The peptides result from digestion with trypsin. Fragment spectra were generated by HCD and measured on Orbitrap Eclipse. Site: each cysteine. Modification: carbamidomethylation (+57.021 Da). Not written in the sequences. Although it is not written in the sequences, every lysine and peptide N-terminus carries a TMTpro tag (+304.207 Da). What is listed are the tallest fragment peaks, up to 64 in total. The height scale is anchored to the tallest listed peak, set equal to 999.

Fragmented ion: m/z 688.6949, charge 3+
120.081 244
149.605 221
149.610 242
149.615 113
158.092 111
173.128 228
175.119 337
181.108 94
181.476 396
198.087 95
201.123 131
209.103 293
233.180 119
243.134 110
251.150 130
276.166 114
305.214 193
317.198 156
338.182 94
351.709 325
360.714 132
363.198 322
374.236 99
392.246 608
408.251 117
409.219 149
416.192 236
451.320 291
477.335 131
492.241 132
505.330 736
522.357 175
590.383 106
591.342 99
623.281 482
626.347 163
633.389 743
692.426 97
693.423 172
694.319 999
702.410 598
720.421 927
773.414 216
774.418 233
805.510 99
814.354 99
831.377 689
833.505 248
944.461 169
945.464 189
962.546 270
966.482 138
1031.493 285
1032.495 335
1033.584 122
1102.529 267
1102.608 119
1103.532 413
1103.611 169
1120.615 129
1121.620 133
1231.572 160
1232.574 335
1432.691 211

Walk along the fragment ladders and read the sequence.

Neutral precursor mass: 2063.063 Da, from m/z 688.6949 at charge 3+.

The y series goes from the C-terminus, and its starting value is water plus a proton (19.018):
y1 175.119: +156.101 = R
y2 276.166: +101.047 = T
y3 363.198: +87.032 = S
y4 492.241: +129.043 = E
y5 623.281: +131.040 = M
y6 694.319: +71.038 = A
y7 831.377: +137.058 = H
y8 944.461: +113.084 = L/I
y9 1031.493: +87.032 = S
y10 1102.529: +71.036 = A
y11 1231.572: +129.043 = E
From the last y ion to the whole peptide (MH+): 832.50 = a stretch of undetermined residues

The b series is read from the N-terminus and starts from a proton (1.007):
b1 392.246: +391.239 = S with the terminal +304.21
b2 505.330: +113.084 = L/I
b3 633.389: +128.059 = Q
b4 720.421: +87.032 = S
b5 833.505: +113.084 = L/I
b6 962.546: +129.041 = E
b7 1033.584: +71.038 = A
b8 1120.615: +87.031 = S

Calculated mass 2063.064 Da; matched peptide SLQSLEASLHAMESTR. The ladders do not distinguish L from I.

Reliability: 99%
Matched peaks: y1 = 175.119, y2 = 276.166, y3 = 363.198, y4 = 492.241, y5 = 623.281, y6 = 694.319, y7 = 831.377, y7++ = 416.192, y8 = 944.461, y9 = 1031.493, y10 = 1102.529, y11 = 1231.572, b1 = 392.246, b2 = 505.330, b3 = 633.389, b4 = 720.421, b5 = 833.505, b6 = 962.546, b7 = 1033.584, b8 = 1120.615, y1-NH3 = 158.092, y7-NH3 = 814.354, b4-H2O = 702.410, b8-H2O = 1102.608, a2 = 477.335, a4 = 692.426, a5 = 805.510, int SL-CO = 173.128, int HA-CO = 181.108, int SL = 201.123, int HA = 209.103, int LE = 243.134, int LH = 251.150, int SLH = 338.182, int ASLH = 409.219, cleaved tag = 305.214, y8 isotope = 945.464, y9 isotope = 1032.495, b8 isotope = 1121.620